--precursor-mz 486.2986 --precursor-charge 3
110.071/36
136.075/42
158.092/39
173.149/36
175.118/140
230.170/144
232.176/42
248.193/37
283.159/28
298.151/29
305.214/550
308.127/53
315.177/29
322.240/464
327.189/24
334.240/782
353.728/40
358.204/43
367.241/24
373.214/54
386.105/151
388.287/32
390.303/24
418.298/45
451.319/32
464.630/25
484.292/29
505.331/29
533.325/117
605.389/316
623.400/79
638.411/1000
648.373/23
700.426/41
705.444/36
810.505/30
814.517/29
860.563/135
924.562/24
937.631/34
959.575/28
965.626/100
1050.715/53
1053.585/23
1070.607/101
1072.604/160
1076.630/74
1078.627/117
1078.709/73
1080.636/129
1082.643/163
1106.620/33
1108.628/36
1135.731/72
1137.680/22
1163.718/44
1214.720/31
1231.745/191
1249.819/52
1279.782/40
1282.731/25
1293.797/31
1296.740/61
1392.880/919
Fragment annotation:
175.118 → y1
924.562 → y5
418.298 → b1
533.325 → b2
965.626 → b3
1078.709 → b4
1135.731 → b5
158.092 → y1-NH3
315.177 → y3-CH4SO
860.563 → y5-CH4SO
390.303 → a1
505.331 → a2
937.631 → a3
1050.715 → a4
305.214 → tag ion
Best candidate: [TMTpro]-LDK[TMTpro]LGM[Oxidation]R 90%
Monoisotopic mass: 1455.8729 Da | Matched intensity: 20% | Cleavages seen: 6 of 6 | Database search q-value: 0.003 | Protein match: Isovaleryl-CoA dehydrogenase, mitochondrial (Ivd, Q9JHI5) | Stretches of unproven order: none

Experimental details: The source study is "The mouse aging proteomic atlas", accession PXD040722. The sample is from Mus musculus. Sample conditions: strain: C57BL/6J; genotype: wild type; mixed in run: ages 6, 15, 24 and 30 months. Cleaved with trypsin. Run on Orbitrap Fusion Lumos.